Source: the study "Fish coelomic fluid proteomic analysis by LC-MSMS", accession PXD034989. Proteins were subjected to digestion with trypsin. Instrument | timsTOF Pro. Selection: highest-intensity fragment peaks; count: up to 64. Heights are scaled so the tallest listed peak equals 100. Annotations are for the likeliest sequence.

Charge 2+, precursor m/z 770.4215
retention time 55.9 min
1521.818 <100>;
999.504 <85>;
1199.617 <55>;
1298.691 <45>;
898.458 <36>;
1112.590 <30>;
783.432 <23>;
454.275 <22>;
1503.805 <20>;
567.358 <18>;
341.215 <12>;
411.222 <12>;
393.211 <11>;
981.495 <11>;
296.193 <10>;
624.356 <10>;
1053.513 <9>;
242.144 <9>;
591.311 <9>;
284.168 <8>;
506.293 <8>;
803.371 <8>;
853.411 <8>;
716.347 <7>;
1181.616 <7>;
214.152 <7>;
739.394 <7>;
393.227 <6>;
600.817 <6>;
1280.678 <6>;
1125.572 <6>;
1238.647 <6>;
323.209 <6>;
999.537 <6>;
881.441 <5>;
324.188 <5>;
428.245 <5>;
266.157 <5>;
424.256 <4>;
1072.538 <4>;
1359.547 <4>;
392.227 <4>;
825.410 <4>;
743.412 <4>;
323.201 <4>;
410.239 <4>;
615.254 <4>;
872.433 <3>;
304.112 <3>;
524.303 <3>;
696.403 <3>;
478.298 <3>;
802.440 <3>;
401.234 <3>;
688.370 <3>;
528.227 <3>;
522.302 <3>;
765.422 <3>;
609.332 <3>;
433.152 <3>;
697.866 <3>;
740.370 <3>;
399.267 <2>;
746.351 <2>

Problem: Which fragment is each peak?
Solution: y2 +HK (284.168); y4 +GL (454.275); y5 +L (567.358); y6 +E (696.403); y7 +S (783.432); y8 +D (898.458); y9 +T (999.504); y10 +L (1112.590); y11 +S (1199.617); y12 +V (1298.691); b2 +QL (242.144); b3 +V (341.215); b4 +S (428.245); y2-H2O (266.157); y7-H2O (765.422); y8-NH3 (881.441); y9-H2O (981.495); y11-H2O (1181.616); y11-H2O²⁺ (591.311); y12-H2O (1280.678); y13-NH3²⁺ (697.866); b3-H2O (323.209); b3-NH3 (324.188); b4-H2O (410.239); b4-NH3 (411.222); b5-NH3 (524.303); b7-H2O (739.394); b7-NH3 (740.370); b11-H2O (1125.572); b12-H2O (1238.647); b13-H2O²⁺ (688.370); a2 (214.152); int. TDS (304.112); int. TDSE (433.152)

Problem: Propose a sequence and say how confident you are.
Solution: QLVSLTDSELGLHK
Chance of being right: 0.99

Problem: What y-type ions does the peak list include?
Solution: y2, y4, y5, y6, y7, y8, y9, y10, y11 and y12.

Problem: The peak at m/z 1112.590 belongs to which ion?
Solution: Ion: y10. m/z: 1112.590. Corresponds to the last 10 residues (LTDSELGLHK), charge 1+.

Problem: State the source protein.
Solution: LRRCT domain-containing protein (A0A8D0CR31, Sander lucioperca), residues 316 to 329.

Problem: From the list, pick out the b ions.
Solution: b2, b3 and b4.